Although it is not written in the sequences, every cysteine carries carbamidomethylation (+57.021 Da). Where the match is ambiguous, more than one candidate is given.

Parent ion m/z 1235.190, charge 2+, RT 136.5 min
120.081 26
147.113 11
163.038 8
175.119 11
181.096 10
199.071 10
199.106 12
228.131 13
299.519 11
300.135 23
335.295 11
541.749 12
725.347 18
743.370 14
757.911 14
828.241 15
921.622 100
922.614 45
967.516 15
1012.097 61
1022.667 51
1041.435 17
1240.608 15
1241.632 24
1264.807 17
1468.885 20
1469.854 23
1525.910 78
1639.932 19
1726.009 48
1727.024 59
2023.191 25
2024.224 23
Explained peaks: 147.113 = y1+ | 921.622 = y8+ | 1022.667 = y9+ | 1264.807 = y11+ | 1468.885 = y13+ | 1525.910 = y14+ | 1726.009 = y16+ | 2023.191 = y19+ | 1012.097 = y19++ | 743.370 = b7+ | 300.135 = b3-H2O+ | 181.096 = internal-PT-H2O | 199.106 = internal-PT | 120.081 = imm(F) | 1727.024 = y16+ isotope
Candidate sequences: {"MSVQPTVSLGGFEITPPVVLRLK as its M+1 isotope": "45%", "MSVQ(deam)PTVSLGGFEITPPVVLRLK": "45%"}
A deamidated peptide is hard to tell from a heavier isotope of the unmodified one.
Source protein: Nucleophosmin (NPM1, P06748)
Precursor neutral mass: 2468.365 Da (M+1 peak)

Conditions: Organism of origin: Homo sapiens. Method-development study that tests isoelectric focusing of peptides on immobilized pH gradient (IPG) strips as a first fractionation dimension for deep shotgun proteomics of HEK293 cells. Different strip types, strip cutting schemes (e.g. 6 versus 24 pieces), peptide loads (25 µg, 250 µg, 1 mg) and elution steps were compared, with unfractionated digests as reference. Sample conditions: run type: fraction series; strain: HEK293; material: cells; dose: 1 mg peptide; fraction: 06. Proteolysis was carried out with trypsin. MS2 fragmentation method: HCD.